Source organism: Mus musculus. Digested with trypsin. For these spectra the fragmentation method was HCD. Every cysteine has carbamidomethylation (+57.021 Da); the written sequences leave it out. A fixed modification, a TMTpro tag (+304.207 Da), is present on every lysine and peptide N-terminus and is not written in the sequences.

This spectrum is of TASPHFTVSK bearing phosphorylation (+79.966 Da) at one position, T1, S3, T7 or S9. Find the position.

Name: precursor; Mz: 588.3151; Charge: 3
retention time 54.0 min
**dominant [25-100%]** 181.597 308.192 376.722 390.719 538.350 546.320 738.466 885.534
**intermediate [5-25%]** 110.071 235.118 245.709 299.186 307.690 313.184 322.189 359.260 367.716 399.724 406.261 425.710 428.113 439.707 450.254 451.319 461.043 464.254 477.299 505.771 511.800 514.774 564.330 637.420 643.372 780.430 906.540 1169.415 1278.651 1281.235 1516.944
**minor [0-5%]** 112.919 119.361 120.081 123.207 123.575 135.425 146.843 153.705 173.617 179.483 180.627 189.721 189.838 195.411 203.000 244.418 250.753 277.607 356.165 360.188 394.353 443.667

The modification is on S3: TAS(ph)PHFTVSK. What is seen for b1 at 406.261 and b2 at 477.299 fits S3 and does not fit T1. There is a fit between b5^2 at 439.707, y4 at 738.466 and y5 at 885.534 and S3, and none between b5^2 at 439.707, y4 at 738.466 and y5 at 885.534 and T7. Modification at S3 explains y2 at 538.350, y4 at 738.466 and y5 at 885.534; modification at S9 does not.

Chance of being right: 0.99
Assignments: {"y1": 451.319, "y2": 538.350, "y3": 637.420, "y4": 738.466, "y5": 885.534, "y6^2": 511.800, "b1": 406.261, "b2": 477.299, "b5^2": 439.707, "b3-98": 546.320, "b4-98": 643.372, "b5-98": 780.430, "b5-98^2": 390.719, "b6-98^2": 464.254, "b7-98^2": 514.774, "internal PH": 235.118, "imm. H": 110.071, "imm. F": 120.081}